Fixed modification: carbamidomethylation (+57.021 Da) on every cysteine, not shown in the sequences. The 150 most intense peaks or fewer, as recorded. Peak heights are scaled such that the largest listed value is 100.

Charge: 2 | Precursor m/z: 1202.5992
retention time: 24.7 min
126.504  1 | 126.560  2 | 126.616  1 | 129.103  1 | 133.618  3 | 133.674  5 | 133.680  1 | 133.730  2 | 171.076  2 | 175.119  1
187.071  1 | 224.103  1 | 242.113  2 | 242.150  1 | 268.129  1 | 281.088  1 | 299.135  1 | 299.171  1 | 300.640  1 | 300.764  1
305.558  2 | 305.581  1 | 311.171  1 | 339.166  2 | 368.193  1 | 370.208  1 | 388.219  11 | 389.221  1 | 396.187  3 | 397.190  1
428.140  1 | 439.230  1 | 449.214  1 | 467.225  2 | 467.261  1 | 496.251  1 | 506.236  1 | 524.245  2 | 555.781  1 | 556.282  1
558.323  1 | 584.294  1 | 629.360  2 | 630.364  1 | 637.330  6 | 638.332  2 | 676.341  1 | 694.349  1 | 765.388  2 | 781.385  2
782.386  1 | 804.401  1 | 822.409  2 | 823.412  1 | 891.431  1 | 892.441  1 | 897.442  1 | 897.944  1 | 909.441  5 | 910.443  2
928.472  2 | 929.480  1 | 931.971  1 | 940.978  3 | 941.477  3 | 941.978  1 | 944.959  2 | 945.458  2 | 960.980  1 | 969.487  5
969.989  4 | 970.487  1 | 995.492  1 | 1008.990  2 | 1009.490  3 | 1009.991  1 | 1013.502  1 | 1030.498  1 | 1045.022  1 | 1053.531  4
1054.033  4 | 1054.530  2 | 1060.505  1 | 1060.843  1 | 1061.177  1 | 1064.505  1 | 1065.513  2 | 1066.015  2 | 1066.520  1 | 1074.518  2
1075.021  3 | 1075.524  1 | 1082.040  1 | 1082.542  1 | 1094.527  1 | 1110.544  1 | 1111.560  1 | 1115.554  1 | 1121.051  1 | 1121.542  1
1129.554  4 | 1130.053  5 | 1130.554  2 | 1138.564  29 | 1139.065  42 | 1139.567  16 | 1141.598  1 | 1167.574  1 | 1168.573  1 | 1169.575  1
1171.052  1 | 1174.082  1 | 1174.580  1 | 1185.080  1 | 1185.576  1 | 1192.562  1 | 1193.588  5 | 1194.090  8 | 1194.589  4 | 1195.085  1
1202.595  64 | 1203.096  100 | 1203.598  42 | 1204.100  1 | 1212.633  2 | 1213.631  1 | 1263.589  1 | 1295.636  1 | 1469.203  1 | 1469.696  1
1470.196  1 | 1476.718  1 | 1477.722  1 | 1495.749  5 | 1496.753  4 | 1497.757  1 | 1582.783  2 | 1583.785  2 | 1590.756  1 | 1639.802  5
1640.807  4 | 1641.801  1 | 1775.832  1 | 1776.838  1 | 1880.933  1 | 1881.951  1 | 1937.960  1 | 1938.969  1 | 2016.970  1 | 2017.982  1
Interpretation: GAP[Oxidation]GPAGP[Oxidation]KGSPGEAGRP[Oxidation]GEAGLP[Oxidation]GAK - fair
Observed mass: 2403.184 Da
Assignments: p++ iso1 = 1203.096 | p++ = 1202.595 | y25++ iso1 = 1139.065 | p++ iso2 = 1203.598 | y25++ = 1138.564 | y25++ iso2 = 1139.567 | y4 = 388.219 | p-NH3++ = 1194.090 | y16 = 1495.749 | p-H2O++ = 1193.588 | y21++ = 969.487 | y18 = 1639.802 | b11 = 909.441 | p-NH3++ iso1 = 1194.589 | y23++ iso1 = 1054.033 | y16 iso1 = 1496.753 | y23++ = 1053.531 | y21++ iso1 = 969.989 | y18 iso1 = 1640.807 | b23++ iso1 = 1009.490 | b5 = 396.187 | y20++ = 940.978 | y20++ iso1 = 941.477 | y10 = 928.472 | b23++ = 1008.990 | b7 = 524.245 | int(P[Oxidation]G) = 171.076 | int(AP[Oxidation]GP) = 339.166 | y17 = 1582.783 | y7 = 629.360 | y13 = 1212.633 | b24++ iso1 = 1066.015 | b11 iso1 = 910.443 | b3 = 242.113 | y17 iso1 = 1583.785 | b24++ = 1065.513 | b9 = 765.388 | y23++ iso2 = 1054.530 | b10 = 822.409 | b6 = 467.225 | y26++ iso1 = 1174.580 | b14 = 1192.562 | int(PAGP[Oxidation]K) = 467.261 | y13 iso1 = 1213.631 | int(P[Oxidation]K) = 242.150 | b3-H2O = 224.103 | y6 = 558.323 | y18 iso2 = 1641.801 | b23++ iso2 = 1009.991 | y20 iso1 = 1881.951 | y21++ iso2 = 970.487 | y20++ iso2 = 941.978 | y4 iso1 = 389.221 | b17 = 1476.718 | a7 = 496.251 | y12 = 1141.598 | b23 iso1 = 2017.982 | int(GE) = 187.071 | b23 = 2016.970 | int(GP[Oxidation]K) = 299.171 | p++ iso3 = 1204.100 | y20 = 1880.933 | y21 iso1 = 1938.969 | y24++ iso1 = 1082.542 | y21 = 1937.960 | b11-H2O = 891.431 | b10-H2O = 804.401 | p-NH3++ iso2 = 1195.085 | int(P[Oxidation]GP) = 268.129 | b7-H2O = 506.236 | b24++ iso2 = 1066.520 | a5 = 368.193 | y20-H2O++ = 931.971 | y21-NH3++ = 960.980 | y4-H2O = 370.208 | b17 iso1 = 1477.722 | b6-H2O = 449.214 | b4 = 299.135 | y26++ = 1174.082 | y10 iso1 = 929.480 | y24++ = 1082.040 | y7 iso1 = 630.364 | y16 iso2 = 1497.757 | y1-H2O = 129.103 | b20 iso1 = 1776.838 | b10 iso1 = 823.412 | b11-H2O iso1 = 892.441 | y23-NH3++ = 1045.022 | a6 = 439.230 | b20 = 1775.832 | b5 iso1 = 397.190 | b15 = 1263.589

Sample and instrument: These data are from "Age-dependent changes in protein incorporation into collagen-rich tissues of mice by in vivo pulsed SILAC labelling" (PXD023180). Taxon: Mus musculus. Digestion was done with trypsin. Tandem mass spectra were obtained by HCD.